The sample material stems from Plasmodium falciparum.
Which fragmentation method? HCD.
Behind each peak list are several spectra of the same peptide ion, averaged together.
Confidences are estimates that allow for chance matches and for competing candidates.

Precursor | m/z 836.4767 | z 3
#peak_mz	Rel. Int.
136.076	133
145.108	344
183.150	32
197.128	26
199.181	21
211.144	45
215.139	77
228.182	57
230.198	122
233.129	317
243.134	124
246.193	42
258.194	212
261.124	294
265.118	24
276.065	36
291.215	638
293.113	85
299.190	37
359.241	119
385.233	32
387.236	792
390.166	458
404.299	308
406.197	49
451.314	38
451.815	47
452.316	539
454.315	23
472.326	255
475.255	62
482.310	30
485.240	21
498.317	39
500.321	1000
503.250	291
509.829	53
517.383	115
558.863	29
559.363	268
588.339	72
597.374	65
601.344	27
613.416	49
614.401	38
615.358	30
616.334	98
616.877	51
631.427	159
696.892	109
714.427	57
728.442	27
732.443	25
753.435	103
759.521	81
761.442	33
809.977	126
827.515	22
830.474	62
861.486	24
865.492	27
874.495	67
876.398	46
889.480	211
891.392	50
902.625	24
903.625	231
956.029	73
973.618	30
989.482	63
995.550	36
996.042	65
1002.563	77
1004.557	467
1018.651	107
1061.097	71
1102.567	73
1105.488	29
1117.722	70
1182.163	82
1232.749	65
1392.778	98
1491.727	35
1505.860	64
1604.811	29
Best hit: [+144.1021]-LELPYELLC[+57.0215]DVDK[+144.1021]NLLK[+144.1021], 99%
Modified residues: an iTRAQ 4-plex tag on the N-terminus, carbamidomethylation on C9, an iTRAQ 4-plex tag on K13 and an iTRAQ 4-plex tag on K17 | Theoretical neutral mass: 2506.4082 Da | Share of listed intensity explained: 89% | Backbone bonds with an ion: 16 of 16 | Order taken from the database: none
Fragment annotation: 500.321 b3; 387.236 b2; 291.215 y1; 452.316 y5++; 1004.557 y14++; 390.166 internal PYE; 145.108 cleaved tag; 233.129 internal PY-CO; 404.299 y2; 261.124 internal PY; 503.250 internal ELPY; 559.363 y7++; 472.326 a3; 903.625 y5; 258.194 b1; 889.480 b6; 631.427 y4; 136.076 imm(Y); 809.977 y11++; 243.134 internal EL; 230.198 a1; 359.241 a2; 517.383 y3; 696.892 y9++; 1018.651 y6; 753.435 y10++; 1392.778 y9; 616.334 internal PYELL; 293.113 internal YE; 1002.563 b7; 215.139 internal EL-CO; 956.029 y13++; 1061.097 y15++; 1117.722 y7; 874.495 y12++; 996.042 y14-H2O++ iso1; 1232.749 y8; 597.374 b4; 1505.860 y10; 830.474 precursor-H2O+++; 509.829 y6++; 616.877 y8++; 406.197 internal YEL; 613.416 y4-H2O; 211.144 internal LP; 614.401 y4-NH3; 276.065 internal C[+57.0215]D; 995.550 y14-H2O++; 183.150 internal LP-CO; 482.310 b3-H2O; 615.358 internal DK[+144.1021]NL; 1604.811 b12; 865.492 y12-H2O++; 601.344 internal VDK[+144.1021]N; 861.486 a6; 265.118 internal YE-CO